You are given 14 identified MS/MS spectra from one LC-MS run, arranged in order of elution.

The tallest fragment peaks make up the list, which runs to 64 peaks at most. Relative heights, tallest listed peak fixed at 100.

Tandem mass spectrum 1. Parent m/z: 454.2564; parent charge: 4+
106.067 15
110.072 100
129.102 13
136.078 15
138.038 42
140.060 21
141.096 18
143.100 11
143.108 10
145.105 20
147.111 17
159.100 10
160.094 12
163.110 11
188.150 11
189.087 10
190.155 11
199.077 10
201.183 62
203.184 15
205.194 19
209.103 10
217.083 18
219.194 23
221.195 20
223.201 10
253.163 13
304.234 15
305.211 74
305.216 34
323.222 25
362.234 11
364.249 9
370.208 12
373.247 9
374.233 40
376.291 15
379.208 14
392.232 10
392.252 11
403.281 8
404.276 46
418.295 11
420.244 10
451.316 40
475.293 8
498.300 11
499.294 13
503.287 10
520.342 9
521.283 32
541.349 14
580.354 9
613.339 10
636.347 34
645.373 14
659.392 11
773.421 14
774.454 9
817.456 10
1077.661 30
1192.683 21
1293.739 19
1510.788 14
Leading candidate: [+304.2054]-SETDLRVEEK[+304.2054] (0.90)
Bond coverage: 6 of 9; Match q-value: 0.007; Residues whose order the peaks leave open: L5-E8
Identified fragments:
451.316 → y(1)
580.354 → y(2)
1077.661 → y(6)
1192.683 → y(7)
1293.739 → y(8)
392.252 → b(1)
521.283 → b(2)
364.249 → a(1)
305.211 → whole tag

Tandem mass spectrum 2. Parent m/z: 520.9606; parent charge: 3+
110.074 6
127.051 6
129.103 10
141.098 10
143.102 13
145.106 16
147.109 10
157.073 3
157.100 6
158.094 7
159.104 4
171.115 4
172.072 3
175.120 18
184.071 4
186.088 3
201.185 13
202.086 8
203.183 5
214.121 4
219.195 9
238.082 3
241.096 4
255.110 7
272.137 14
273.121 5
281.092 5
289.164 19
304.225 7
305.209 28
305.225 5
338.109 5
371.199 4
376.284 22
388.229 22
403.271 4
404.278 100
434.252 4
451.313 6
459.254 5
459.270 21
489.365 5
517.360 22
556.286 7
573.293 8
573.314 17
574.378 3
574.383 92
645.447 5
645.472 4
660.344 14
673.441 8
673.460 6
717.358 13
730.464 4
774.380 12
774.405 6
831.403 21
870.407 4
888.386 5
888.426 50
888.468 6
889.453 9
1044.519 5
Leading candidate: [+304.2054]-VIGVGGGGSNAVNR (0.99)
Bond coverage: 13 of 13; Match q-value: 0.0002; Residues whose order the peaks leave open: none
Identified fragments:
175.120 → y(1)
289.164 → y(2)
388.229 → y(3)
459.270 → y(4)
573.314 → y(5)
660.344 → y(6)
717.358 → y(7)
774.380 → y(8)
831.403 → y(9)
888.426 → y(10)
1044.519 → y(12)
404.278 → b(1)
517.360 → b(2)
574.383 → b(3)
673.460 → b(4)
730.464 → b(5)
158.094 → y(1)-NH3
272.137 → y(2)-NH3
371.199 → y(3)-NH3
556.286 → y(5)-NH3
870.407 → y(10)-H2O
376.284 → a(1)
489.365 → a(2)
172.072 → internal GGG
186.088 → internal NA
255.110 → internal SNA-H2O
273.121 → internal SNA

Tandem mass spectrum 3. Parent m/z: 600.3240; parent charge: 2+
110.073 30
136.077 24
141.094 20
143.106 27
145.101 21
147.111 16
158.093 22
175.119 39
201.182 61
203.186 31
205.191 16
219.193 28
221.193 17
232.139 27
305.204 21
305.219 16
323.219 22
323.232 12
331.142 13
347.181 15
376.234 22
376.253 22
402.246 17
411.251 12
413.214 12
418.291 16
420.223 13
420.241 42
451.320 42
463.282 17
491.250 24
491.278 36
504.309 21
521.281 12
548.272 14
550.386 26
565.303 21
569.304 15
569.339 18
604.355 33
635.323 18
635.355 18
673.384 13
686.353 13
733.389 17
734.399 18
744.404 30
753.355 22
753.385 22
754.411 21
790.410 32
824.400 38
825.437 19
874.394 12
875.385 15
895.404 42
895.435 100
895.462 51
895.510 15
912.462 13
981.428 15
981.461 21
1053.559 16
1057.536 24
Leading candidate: [+304.2054]-AAGMYGGLR (0.99)
Bond coverage: 7 of 8; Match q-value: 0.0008; Residues whose order the peaks leave open: none
Identified fragments:
175.119 → y(1)
402.246 → y(4)
565.303 → y(5)
753.385 → y(7)
824.400 → y(8)
376.253 → b(1)
504.309 → b(3)
635.355 → b(4)
912.462 → b(7)
158.093 → y(1)-NH3
548.272 → y(5)-NH3
136.077 → imm. Y

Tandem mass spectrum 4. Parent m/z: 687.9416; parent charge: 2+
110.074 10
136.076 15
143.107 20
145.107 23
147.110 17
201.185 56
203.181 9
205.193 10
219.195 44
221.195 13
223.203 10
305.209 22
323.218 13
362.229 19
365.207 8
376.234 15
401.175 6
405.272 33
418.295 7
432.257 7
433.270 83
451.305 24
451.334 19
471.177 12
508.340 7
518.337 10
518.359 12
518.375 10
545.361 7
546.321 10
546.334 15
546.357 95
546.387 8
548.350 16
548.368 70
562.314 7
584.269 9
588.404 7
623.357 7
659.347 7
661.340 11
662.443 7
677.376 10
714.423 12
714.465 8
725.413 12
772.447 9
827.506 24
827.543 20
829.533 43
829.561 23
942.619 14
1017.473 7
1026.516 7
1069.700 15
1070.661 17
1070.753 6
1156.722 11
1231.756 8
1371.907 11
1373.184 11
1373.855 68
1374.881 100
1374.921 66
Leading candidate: [+304.2054]-GAIPALPK[+304.2054] (0.90)
Bond coverage: 4 of 7; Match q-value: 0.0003; Residues whose order the peaks leave open: P4-L6, P7-K8
Identified fragments:
548.368 → y(2)
829.533 → y(5)
942.619 → y(6)
362.229 → b(1)
433.270 → b(2)
546.357 → b(3)
827.543 → b(6)
405.272 → a(2)
518.359 → a(3)
1374.881 → p
305.209 → whole tag

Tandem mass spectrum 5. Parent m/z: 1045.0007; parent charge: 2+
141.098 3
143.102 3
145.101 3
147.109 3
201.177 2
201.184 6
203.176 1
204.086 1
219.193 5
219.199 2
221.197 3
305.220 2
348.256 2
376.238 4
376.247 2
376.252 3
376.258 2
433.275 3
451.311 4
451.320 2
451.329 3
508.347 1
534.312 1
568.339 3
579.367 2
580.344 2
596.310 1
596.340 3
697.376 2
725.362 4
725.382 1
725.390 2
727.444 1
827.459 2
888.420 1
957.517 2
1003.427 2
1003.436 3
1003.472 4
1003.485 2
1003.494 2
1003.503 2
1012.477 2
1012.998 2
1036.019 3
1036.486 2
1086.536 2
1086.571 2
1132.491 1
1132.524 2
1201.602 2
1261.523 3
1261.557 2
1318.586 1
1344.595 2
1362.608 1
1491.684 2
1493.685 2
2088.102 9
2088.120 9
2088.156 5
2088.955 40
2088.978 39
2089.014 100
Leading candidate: [+304.2054]-AGYEYDEETFEK[+304.2054] (0.90)
Bond coverage: 10 of 11; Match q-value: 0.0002; Residues whose order the peaks leave open: F10-E11
Identified fragments:
451.320 → y(1)
727.444 → y(3)
957.517 → y(5)
1086.571 → y(6)
1201.602 → y(7)
376.252 → b(1)
433.275 → b(2)
596.340 → b(3)
725.382 → b(4)
1003.472 → b(6)
1132.524 → b(7)
1261.557 → b(8)
1362.608 → b(9)
1344.595 → b(9)-H2O
1491.684 → b(10)-H2O
348.256 → a(1)
568.339 → a(3)
1036.019 → p-H2O^2+

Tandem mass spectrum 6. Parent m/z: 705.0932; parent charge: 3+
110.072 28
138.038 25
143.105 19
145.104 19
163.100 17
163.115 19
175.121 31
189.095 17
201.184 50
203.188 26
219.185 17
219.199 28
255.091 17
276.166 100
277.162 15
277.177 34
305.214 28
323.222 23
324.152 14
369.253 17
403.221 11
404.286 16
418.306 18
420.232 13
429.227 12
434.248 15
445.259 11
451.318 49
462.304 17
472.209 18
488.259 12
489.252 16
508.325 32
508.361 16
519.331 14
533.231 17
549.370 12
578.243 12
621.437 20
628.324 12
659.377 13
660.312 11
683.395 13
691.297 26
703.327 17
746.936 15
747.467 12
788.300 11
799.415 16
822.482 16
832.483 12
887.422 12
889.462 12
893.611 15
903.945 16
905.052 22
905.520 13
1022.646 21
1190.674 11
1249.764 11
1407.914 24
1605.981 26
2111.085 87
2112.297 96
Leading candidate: [+304.2054]-K[+304.2054]WVVENQIGK[+304.2054] (0.90)
Bond coverage: 5 of 9; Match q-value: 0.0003; Residues whose order the peaks leave open: K1-W2, V4-Q7
Identified fragments:
451.318 → y(1)
462.304 → b(2)^2+
1022.646 → b(3)
746.936 → b(7)^2+
1605.981 → b(8)
305.214 → whole tag

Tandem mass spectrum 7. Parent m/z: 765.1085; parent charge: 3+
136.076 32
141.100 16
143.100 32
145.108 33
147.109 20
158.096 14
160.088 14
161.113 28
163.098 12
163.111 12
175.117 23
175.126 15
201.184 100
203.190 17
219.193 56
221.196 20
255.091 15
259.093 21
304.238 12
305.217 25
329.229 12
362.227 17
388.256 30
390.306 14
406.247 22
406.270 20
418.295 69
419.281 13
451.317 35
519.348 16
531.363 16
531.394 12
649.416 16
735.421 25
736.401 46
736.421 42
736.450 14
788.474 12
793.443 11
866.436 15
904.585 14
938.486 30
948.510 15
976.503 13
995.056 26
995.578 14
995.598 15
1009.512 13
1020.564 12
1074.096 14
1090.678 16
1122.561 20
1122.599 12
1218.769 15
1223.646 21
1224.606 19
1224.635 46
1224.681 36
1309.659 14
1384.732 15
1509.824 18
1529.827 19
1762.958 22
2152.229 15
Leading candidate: [+304.2054]-IINSDEVQSVVRPTK[+304.2054] (0.90)
Bond coverage: 6 of 14; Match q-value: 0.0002; Residues whose order the peaks leave open: N3-Q8, S9-V10, V11-R12, P13-T14
Identified fragments:
451.317 → y(1)
649.416 → y(3)
904.585 → y(5)
1090.678 → y(7)
1762.958 → y(13)
418.295 → b(1)

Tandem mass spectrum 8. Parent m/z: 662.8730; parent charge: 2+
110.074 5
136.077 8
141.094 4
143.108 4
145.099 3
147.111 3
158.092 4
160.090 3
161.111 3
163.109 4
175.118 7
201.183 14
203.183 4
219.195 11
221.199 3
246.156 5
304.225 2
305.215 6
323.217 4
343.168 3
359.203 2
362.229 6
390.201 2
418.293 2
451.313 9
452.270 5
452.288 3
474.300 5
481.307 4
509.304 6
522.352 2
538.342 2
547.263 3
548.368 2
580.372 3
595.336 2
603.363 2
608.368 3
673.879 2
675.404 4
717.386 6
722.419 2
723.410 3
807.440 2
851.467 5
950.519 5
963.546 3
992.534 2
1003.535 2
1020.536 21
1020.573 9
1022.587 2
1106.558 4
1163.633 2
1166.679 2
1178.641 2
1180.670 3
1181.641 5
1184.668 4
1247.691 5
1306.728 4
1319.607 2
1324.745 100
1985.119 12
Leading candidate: [+304.2054]-GFVNEVISR (0.99)
Bond coverage: 7 of 8; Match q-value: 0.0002; Species: Arachis hypogaea; Residues whose order the peaks leave open: I7-S8
Identified fragments:
175.118 → y(1)
474.300 → y(4)
717.386 → y(6)
359.203 → y(6)^2+
362.229 → b(1)
509.304 → b(2)
608.368 → b(3)
722.419 → b(4)
851.467 → b(5)
950.519 → b(6)
158.092 → y(1)-NH3
481.307 → a(2)
580.372 → a(3)
1324.745 → p

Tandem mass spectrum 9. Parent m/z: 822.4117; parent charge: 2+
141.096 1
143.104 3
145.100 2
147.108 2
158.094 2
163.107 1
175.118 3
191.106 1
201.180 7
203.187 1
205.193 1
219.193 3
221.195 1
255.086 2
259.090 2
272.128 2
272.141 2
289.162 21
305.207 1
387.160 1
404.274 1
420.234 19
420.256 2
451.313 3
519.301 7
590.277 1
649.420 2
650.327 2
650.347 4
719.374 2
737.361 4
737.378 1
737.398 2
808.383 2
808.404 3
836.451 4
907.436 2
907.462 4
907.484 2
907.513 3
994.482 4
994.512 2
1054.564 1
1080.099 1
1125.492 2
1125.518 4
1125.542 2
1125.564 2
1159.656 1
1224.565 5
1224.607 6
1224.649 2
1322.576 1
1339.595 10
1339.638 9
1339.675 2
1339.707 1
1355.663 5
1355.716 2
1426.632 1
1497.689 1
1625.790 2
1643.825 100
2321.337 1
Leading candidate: [+304.2054]-DVMSVAFSVDNR (0.99)
Bond coverage: 9 of 11; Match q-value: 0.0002; Species: Arachis hypogaea; Residues whose order the peaks leave open: S8-D10
Identified fragments:
175.118 → y(1)
289.162 → y(2)
737.361 → y(6)
808.404 → y(7)
907.462 → y(8)
994.482 → y(9)
1125.542 → y(10)
1224.607 → y(11)
420.234 → b(1)
519.301 → b(2)
650.347 → b(3)
737.378 → b(4)
836.451 → b(5)
907.484 → b(6)
1054.564 → b(7)
1355.663 → b(10)
158.094 → y(1)-NH3
387.160 → y(3)-NH3
719.374 → b(4)-H2O
1643.825 → p

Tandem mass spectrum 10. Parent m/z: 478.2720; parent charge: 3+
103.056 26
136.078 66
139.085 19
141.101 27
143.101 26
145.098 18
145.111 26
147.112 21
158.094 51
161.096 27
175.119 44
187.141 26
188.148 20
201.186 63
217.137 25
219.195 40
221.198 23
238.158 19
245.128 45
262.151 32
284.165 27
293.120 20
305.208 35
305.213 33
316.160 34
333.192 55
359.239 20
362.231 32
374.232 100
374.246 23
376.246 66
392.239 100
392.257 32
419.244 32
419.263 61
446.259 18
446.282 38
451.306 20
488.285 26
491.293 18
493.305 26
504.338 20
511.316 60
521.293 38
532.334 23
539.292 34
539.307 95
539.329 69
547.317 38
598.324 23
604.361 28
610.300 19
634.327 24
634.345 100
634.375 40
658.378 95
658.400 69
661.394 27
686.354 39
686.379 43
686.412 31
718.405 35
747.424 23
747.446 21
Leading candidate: [+304.2054]-SFFISTIASR (0.99)
Bond coverage: 8 of 9; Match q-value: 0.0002; Species: Arachis hypogaea; Residues whose order the peaks leave open: T6-I7
Identified fragments:
175.119 → y(1)
262.151 → y(2)
333.192 → y(3)
547.317 → y(5)
634.345 → y(6)
747.446 → y(7)
521.293 → y(9)^2+
392.239 → b(1)
539.307 → b(2)
686.379 → b(3)
158.094 → y(1)-NH3
245.128 → y(2)-NH3
316.160 → y(3)-NH3
511.316 → a(2)
658.378 → a(3)
305.213 → whole tag

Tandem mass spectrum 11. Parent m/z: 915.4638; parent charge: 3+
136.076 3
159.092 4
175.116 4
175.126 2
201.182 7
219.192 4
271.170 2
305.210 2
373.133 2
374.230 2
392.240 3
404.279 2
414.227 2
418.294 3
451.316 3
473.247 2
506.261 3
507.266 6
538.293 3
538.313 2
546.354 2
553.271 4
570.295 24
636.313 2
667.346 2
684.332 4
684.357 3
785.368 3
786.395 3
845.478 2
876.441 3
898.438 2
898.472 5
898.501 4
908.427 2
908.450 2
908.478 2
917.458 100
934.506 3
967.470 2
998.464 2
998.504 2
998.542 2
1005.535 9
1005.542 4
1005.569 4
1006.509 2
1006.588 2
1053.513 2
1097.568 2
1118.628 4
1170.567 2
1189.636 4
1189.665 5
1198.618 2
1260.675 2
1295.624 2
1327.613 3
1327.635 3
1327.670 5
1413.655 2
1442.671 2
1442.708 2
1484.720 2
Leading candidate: [+304.2054]-IQESTAALAAADDWVLTNPPSNR (0.99)
Bond coverage: 13 of 22; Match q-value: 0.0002; Residues whose order the peaks leave open: E3-A6, D12-V15, L16-T17, P20-N22
Identified fragments:
175.116 → y(1)
473.247 → y(4)
570.295 → y(5)
684.332 → y(6)
898.472 → y(8)
1413.655 → y(12)
1484.720 → y(13)
418.294 → b(1)
546.354 → b(2)
934.506 → b(6)
1005.542 → b(7)
1118.628 → b(8)
1189.665 → b(9)
553.271 → y(5)-NH3
845.478 → b(5)-H2O
373.133 → internal AADD
159.092 → imm. W
305.210 → whole tag

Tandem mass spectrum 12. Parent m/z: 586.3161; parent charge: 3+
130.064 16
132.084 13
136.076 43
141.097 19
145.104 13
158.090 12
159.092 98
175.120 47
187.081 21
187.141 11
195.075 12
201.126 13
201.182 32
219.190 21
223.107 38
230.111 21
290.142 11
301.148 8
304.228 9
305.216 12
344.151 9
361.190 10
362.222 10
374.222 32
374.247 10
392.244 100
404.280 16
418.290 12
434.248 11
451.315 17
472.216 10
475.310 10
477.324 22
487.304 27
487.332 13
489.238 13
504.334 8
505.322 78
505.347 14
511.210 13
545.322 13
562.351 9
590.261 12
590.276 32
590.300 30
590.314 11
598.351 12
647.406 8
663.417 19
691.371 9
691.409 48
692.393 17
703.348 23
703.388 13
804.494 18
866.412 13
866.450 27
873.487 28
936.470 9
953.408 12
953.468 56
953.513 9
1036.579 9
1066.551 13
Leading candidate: [+304.2054]-SIWISYLTQADR (0.99)
Bond coverage: 10 of 11; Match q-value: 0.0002; Species: Arachis hypogaea; Residues whose order the peaks leave open: Y6-L7
Identified fragments:
175.120 → y(1)
290.142 → y(2)
361.190 → y(3)
489.238 → y(4)
590.300 → y(5)
866.450 → y(7)
953.468 → y(8)
1066.551 → y(9)
392.244 → b(1)
505.322 → b(2)
691.409 → b(3)
804.494 → b(4)
158.090 → y(1)-NH3
344.151 → y(3)-NH3
472.216 → y(4)-NH3
1036.579 → b(6)-H2O
663.417 → a(3)
136.076 → imm. Y
159.092 → imm. W
305.216 → whole tag

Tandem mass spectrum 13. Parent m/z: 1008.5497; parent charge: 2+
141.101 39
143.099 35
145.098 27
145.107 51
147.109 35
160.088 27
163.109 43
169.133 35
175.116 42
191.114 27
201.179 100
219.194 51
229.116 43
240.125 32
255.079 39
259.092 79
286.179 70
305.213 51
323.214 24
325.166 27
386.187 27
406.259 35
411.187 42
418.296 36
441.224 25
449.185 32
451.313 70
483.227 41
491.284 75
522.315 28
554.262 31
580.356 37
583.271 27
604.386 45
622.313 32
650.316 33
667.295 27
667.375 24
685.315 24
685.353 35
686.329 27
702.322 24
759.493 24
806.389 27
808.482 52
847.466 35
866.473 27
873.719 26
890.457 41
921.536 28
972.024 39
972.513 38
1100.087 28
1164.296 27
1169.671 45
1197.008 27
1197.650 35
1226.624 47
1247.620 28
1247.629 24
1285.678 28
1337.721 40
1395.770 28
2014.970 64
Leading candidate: [+304.2054]-WIQDFTLEVEK[+304.2054] (0.99)
Bond coverage: 7 of 10; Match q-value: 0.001; Residues whose order the peaks leave open: Q3-D4, F5-L7
Identified fragments:
451.313 → y(1)
580.356 → y(2)
808.482 → y(4)
1169.671 → y(7)
491.284 → b(1)
604.386 → b(2)
847.466 → b(4)
1337.721 → b(8)
305.213 → whole tag

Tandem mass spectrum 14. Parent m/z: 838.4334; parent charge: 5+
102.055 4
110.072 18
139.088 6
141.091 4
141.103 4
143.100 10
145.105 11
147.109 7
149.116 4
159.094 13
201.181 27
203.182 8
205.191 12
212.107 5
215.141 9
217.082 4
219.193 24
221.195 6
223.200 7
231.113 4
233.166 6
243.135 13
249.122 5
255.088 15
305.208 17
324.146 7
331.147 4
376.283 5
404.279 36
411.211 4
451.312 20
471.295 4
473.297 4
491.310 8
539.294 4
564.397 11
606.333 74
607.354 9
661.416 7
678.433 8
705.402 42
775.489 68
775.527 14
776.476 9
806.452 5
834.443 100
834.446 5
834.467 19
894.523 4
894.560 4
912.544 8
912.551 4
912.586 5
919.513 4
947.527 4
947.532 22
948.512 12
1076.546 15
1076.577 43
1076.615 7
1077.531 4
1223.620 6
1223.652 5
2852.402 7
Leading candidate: [+304.2054]-VSDVELEFLTGSDK[+304.2054]IDDESAMSLWHPNLK[+304.2054] (0.90)
Bond coverage: 14 of 28; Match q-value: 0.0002; Species: Arachis hypogaea; Residues whose order the peaks leave open: T10-W24
Identified fragments:
451.312 → y(1)
564.397 → y(2)
678.433 → y(3)
775.489 → y(4)
912.551 → y(5)
2852.402 → y(20)
404.279 → b(1)
491.310 → b(2)
606.333 → b(3)
705.402 → b(4)
834.446 → b(5)
947.532 → b(6)
1076.577 → b(7)
1223.652 → b(8)
661.416 → y(3)-NH3
473.297 → b(2)-H2O
376.283 → a(1)
806.452 → a(5)
217.082 → internal ES
243.135 → internal EL
324.146 → internal WH
102.055 → imm. E
110.072 → imm. H
159.094 → imm. W
305.208 → whole tag

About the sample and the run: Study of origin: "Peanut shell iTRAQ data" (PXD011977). Origin (species): Arachis hypogaea. Conditions of this sample: run type: fraction series; material: shell; extract: high-pH reversed-phase peptide fraction; itraq channels: mixed treatment conditions. The peptides result from digestion with trypsin. Data acquired on TripleTOF 5600.